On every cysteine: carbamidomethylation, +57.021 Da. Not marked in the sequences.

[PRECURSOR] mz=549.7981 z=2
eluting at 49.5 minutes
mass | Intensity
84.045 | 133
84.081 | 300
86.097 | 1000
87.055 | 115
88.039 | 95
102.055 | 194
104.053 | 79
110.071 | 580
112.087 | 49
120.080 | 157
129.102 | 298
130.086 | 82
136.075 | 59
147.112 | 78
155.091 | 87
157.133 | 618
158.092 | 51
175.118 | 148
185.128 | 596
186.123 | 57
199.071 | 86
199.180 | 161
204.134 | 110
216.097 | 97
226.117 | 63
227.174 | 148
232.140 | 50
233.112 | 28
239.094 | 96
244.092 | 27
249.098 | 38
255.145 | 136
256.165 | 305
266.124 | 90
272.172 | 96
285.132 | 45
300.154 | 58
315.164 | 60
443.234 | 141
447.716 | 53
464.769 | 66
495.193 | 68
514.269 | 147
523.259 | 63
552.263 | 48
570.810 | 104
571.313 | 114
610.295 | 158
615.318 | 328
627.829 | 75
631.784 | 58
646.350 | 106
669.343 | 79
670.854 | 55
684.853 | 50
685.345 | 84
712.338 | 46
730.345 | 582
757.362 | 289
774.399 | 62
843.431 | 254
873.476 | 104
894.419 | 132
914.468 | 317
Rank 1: ALALDTAGNPR (high)
Formula: C46H79N15O16 | Calculated mass: 1097.5829 Da | Error: -1.2 ppm | Matched intensity: 51% | Backbone bonds with an ion: 8 of 10 | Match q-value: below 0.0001 | Protein match: GPR158/179 extracellular domain-containing protein (MEDL_55765, A0A8S3UBG0) | Residues: 620-630 | Neutral mass: 1097.582 Da
Annotated peaks:
ion	m/z
immonium L/I	86.097
immonium N	87.055
immonium D	88.039
immonium R-NH3	112.087
a2	157.133
y1-NH3	158.092
y1	175.118
b2	185.128
y2-NH3	255.145
b3	256.165
y2	272.172
int ALD	300.154
y4	443.234
y5	514.269
y6	615.318
y7-H2O	712.338
y7	730.345
y8	843.431
y9	914.468

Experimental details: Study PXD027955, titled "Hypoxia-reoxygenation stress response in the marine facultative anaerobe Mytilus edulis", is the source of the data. Sample species: Mytilus edulis. Recorded for this sample: material: digestive gland mitochondria; extract: phosphoprotein enrichment; treatment: normoxic control. The sample was digested using trypsin. Spectra were acquired on Q Exactive.